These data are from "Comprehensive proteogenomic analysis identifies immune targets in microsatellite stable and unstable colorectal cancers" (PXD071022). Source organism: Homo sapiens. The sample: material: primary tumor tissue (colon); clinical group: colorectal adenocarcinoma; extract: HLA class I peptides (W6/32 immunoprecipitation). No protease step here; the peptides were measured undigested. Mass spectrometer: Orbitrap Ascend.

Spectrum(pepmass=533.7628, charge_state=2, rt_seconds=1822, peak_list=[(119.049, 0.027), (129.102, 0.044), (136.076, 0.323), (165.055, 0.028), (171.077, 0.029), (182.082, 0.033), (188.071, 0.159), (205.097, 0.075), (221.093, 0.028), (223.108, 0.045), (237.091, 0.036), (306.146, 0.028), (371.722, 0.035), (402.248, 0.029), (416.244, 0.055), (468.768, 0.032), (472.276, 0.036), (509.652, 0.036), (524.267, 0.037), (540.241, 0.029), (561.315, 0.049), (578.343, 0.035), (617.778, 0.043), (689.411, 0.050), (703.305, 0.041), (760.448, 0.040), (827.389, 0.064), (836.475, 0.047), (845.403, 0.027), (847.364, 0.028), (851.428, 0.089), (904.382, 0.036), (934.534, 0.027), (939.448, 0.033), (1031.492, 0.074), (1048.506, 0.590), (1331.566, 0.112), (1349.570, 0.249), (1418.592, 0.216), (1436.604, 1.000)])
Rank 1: QSSTAKSATW - 0.90
Mods: none | Formula: C45H71N13O17 | Precursor error: +1.8 ppm | Bonds covered: 3 of 9 | Order taken from the database: Q1-S2, S3-A8
Fragment ions:
mz,ion
205.097,y1
306.146,y2
851.428,y8
845.403,b9-NH3